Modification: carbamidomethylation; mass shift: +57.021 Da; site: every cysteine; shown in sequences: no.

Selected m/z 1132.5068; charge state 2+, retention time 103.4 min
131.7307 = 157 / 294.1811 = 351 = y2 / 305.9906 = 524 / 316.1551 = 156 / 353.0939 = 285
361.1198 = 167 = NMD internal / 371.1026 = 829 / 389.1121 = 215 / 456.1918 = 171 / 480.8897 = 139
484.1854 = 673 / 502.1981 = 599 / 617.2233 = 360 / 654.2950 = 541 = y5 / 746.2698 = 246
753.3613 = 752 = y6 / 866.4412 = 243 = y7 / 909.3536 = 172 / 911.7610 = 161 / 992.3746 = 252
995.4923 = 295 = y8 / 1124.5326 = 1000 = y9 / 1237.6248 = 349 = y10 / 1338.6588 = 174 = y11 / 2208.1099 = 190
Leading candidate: CGTSLDEYTIEEIVNMDFK
Confidence: strong
PTMs: only the fixed ones; Monoisotopic mass: 2263.0025 Da; Intensity explained: 43%; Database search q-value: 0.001; Organism: Clostridioides difficile; Residues the ladder does not order: C1-Y8, N15-D17, F18-K19

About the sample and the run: The origin of the sample is Clostridioides difficile 630. The sample: strain: 630; material: spores; extract: total spore proteins, urea 8 M. Digestion: trypsin. Run on Q Exactive HF, fragmented with HCD.